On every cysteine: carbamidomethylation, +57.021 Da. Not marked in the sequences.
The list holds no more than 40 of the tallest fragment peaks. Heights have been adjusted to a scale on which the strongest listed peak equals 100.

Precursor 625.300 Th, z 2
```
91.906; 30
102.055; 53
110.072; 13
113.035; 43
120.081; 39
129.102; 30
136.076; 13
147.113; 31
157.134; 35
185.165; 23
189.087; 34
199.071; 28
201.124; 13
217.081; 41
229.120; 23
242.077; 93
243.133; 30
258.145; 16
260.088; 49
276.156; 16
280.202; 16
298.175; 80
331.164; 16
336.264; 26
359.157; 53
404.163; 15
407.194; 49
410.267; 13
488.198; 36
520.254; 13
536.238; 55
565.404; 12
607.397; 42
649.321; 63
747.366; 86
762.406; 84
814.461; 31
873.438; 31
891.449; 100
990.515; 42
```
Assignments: {"y1 +K": 147.113, "y2 +E": 276.156, "y3 +M": 407.194, "y4 +E": 536.238, "y5 +L": 649.321, "y6 +L": 762.406, "y7 +E": 891.449, "y8 +V": 990.515, "b2 +[Carbamyl]-SE": 260.088, "b3 +V": 359.157, "b4 +E": 488.198, "y1-H2O": 129.102, "y2-H2O": 258.145, "y7-H2O": 873.438, "b2-H2O": 242.077, "a3": 331.164, "int(EV-CO)": 201.124, "int(EV)": 229.120, "int(EL)": 243.133, "immonium E": 102.055}
Potential peptides: {"[Carbamyl]-SEVELLEMEK": "90%"}
Modified residues: carbamylation on the N-terminus
Monoisotopic mass: 1248.5908 Da
Share of listed intensity explained: 58%
Bonds covered: 8 of 9
Taxon: Homo sapiens
Neutral mass: 1248.585 Da
Residues whose order the peaks leave open: S1-E2

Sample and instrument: The sample originates from Homo sapiens. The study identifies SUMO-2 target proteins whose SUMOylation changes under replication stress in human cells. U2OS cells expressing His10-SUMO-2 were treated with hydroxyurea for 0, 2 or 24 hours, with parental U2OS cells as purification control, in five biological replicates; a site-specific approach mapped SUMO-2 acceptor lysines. Sample conditions: strain: U2OS; treatment: untreated; time: 0 h; extract: His10-SUMO-2 conjugate purification (denaturing). Enzymatic digestion was performed using trypsin. Acquired with HCD fragmentation.